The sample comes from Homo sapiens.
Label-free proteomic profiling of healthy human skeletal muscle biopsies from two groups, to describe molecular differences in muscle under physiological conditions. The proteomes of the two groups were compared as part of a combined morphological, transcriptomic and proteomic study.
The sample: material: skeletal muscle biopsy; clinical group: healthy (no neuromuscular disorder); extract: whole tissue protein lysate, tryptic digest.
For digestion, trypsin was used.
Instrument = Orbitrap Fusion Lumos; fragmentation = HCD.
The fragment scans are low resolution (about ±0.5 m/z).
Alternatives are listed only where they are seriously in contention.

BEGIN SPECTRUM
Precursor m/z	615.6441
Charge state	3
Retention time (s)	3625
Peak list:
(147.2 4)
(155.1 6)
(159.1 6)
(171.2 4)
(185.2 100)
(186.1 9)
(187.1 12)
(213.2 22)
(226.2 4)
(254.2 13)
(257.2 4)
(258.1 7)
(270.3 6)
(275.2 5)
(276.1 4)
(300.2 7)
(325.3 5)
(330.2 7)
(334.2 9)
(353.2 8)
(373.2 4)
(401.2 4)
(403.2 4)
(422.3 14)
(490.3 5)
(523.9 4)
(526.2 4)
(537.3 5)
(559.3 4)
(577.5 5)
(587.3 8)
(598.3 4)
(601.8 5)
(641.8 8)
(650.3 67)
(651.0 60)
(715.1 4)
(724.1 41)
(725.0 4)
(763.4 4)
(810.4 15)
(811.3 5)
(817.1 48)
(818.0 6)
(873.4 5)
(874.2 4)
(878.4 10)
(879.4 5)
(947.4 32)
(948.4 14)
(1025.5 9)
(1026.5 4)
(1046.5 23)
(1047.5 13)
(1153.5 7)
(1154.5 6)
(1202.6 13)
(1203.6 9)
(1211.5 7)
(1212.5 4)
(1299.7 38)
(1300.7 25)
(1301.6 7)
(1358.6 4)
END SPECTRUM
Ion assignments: 147.2 y1, 185.2 a2, 213.2 b2, 257.2 y2-H2O, 258.1 y2-NH3, 270.3 b3, 275.2 y2, 422.3 y3, 523.9 y8++, 537.3 y4, 598.3 b11++, 601.8 y10++, 641.8 y11-NH3++ or y11-H2O++, 650.3 y5, 724.1 y12++, 810.4 y6, 811.3 y6 13C, 817.1 y14++, 873.4 y15++, 947.4 y7, 948.4 y7 13C, 1046.5 y8, 1047.5 y8 13C, 1202.6 y10, 1203.6 y10 13C, 1299.7 y11, 1300.7 y11 13C
Proposed peptide: VIGEFPGVVHC(+57.02)LDFQK
Confidence: 0.90
Error: -10.1 ppm; Cleavages seen: 14 of 15; Species: Homo sapiens; Precursor neutral mass: 1843.910 Da; Residues whose order the peaks leave open: G7-V8